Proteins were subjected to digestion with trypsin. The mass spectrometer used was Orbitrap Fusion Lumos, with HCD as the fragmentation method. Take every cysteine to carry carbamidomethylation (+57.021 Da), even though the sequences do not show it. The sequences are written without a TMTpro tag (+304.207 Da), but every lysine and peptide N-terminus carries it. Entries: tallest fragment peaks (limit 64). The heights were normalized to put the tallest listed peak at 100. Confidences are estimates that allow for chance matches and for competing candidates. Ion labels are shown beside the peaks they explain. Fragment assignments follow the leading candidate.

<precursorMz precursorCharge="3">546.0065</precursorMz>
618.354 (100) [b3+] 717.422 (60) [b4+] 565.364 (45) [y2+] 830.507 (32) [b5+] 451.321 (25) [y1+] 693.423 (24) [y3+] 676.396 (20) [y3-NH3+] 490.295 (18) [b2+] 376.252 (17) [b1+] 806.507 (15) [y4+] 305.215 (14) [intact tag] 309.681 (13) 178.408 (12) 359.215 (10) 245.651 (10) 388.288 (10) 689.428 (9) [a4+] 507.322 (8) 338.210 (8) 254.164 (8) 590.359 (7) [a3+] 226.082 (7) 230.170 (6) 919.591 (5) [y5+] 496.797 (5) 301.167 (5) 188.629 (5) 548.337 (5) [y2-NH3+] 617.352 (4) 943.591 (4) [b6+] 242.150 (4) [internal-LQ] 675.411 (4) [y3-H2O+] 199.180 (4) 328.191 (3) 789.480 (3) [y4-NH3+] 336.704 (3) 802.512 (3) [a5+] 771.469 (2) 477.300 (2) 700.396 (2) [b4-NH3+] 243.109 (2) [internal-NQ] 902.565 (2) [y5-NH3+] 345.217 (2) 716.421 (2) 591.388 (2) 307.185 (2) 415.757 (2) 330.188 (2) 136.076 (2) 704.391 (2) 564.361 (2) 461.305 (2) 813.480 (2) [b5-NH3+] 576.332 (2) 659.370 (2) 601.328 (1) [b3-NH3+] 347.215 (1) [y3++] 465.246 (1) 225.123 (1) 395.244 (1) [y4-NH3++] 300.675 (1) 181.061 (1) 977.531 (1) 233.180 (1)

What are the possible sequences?
ANQVLLQNK
ID confidence: 99%

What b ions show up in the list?
b1, b2, b3, b4, b5 and b6.